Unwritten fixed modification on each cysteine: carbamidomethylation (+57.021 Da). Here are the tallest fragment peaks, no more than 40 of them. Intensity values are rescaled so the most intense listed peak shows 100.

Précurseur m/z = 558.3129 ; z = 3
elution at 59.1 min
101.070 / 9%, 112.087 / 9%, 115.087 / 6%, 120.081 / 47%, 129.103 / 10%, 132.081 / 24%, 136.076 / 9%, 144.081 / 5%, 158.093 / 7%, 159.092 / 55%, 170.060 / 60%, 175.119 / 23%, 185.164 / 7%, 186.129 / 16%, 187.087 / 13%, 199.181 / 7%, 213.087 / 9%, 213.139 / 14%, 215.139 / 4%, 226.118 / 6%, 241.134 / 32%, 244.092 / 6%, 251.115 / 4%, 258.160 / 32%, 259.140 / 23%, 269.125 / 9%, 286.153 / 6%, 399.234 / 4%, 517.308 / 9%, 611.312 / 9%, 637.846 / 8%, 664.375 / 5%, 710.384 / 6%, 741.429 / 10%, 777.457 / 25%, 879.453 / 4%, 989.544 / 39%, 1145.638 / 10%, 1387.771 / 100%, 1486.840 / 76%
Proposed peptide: WVIERPDLFIQTR 99%
PTMs: none
Theoretical neutral mass: 1671.9097 Da
Mass error: +4.3 ppm
Bond coverage: 9 of 12
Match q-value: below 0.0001
Neutral mass: 1671.917 Da
Order not fixed by the main ion series: P6-D7, I10-T12
Fragment matches:
mz,ion
175.119,y1+
517.308,y4+
664.375,y5+
777.457,y6+
989.544,y8+
1145.638,y9+
637.846,y10++
1387.771,y11+
1486.840,y12+
286.153,b2+
399.234,b3+
158.093,y1-NH3+
259.140,y2-NH3+
258.160,a2+
213.087,PD internal
101.070,imm(Q)
112.087,imm(R-NH3)
120.081,imm(F)
159.092,imm(W)

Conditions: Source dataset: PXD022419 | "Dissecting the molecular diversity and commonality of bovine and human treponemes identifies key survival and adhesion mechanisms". Conditions of this sample: material: cell pellet. Cleaved with trypsin. Data acquired on Q Exactive.